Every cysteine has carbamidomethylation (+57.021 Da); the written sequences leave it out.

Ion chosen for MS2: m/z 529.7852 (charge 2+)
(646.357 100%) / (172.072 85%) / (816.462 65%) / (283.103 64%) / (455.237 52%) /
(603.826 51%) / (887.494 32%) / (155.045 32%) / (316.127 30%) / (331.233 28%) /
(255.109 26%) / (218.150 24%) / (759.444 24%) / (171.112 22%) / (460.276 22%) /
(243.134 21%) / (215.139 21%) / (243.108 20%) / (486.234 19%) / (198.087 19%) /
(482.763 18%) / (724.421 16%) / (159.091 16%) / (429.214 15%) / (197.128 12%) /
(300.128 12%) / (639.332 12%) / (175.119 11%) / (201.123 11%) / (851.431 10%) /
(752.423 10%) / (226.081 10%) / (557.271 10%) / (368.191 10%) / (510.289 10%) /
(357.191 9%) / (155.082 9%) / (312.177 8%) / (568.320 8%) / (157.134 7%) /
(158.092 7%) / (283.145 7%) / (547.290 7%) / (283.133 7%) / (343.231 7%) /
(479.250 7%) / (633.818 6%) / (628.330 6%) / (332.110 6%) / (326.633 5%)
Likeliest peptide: GNAGIWEIAK
Posterior probability: 99%
PTMs: none; Calculated monoisotopic mass: 1057.5556 Da; Explained intensity: 65%; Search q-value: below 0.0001; Protein match: Phosphoribosylamine--glycine ligase (purD, O66949); Residues: 33-42; Organism: Aquifex aeolicus; Stretches of unproven order: G1-N2, A9-K10
Peak annotations: 155.045 (b(2)-NH3); 159.091 (Imm-W); 171.112 (internal GI); 172.072 (b(2)); 201.123 (y(2)-NH3); 215.139 (internal EI-CO); 218.150 (y(2)); 226.081 (b(3)-NH3); 243.108 (b(3)); 243.134 (internal EI); 283.103 (b(4)-NH3); 300.128 (b(4)); 316.127 (internal WE); 331.233 (y(3)); 357.191 (internal GIW); 429.214 (internal IWE); 460.276 (y(4)); 486.234 (internal GIWE); 646.357 (y(5)); 759.444 (y(6)); 816.462 (y(7)); 887.494 (y(8))

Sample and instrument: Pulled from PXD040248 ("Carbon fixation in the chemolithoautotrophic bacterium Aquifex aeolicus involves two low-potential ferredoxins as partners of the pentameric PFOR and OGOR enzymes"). Species: Aquifex aeolicus. Proteins were proteolysed with trypsin. Instrument: Q Exactive, HCD.